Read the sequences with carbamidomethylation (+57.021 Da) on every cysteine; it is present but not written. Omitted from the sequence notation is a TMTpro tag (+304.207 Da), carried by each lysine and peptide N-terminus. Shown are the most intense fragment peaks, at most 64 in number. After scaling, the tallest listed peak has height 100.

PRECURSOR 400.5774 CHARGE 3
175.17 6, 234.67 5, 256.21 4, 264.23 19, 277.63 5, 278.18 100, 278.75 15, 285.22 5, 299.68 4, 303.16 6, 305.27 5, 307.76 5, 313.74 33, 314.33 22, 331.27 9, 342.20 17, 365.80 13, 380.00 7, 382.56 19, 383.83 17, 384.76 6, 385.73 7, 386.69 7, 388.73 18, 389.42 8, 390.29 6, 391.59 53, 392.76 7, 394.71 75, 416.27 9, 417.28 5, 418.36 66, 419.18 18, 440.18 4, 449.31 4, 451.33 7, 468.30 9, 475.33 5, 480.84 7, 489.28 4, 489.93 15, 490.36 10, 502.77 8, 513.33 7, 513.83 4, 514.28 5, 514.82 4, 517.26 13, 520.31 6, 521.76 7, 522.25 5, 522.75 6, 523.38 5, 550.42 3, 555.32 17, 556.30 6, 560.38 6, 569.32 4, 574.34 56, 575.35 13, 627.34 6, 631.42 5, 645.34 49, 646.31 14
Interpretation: IHAGTLQR
Match confidence: fairly confident, 90%
Alternatives: LVGAHGVSR (doubtful, 5%)
Intensity explained: 63%
Bonds covered: 7 of 7
Peak assignments, assuming the first: 175.17 y1 | 278.18 b2²⁺ | 303.16 y2 | 313.74 b3²⁺ | 342.20 b4²⁺ | 383.83 b5-H2O²⁺ | 391.59 y7²⁺ | 394.71 precursor-H2O³⁺ | 416.27 y3 | 418.36 b1 | 419.18 b1 isotope | 449.31 b6²⁺ | 513.33 b7²⁺ | 517.26 y4 | 555.32 b2 | 574.34 y5 | 575.35 y5 isotope | 645.34 y6 | 646.31 y6 isotope

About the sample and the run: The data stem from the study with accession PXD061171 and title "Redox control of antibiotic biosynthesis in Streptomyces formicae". Sample: Streptomyces formicae. Experimental condition: material: whole-cell biomass; medium: SFM agar; time: 5 days growth. Enzyme: trypsin. Mass spectrometer: Orbitrap Eclipse. Fragmentation method: CID. Fragment tolerance: 0.5 m/z.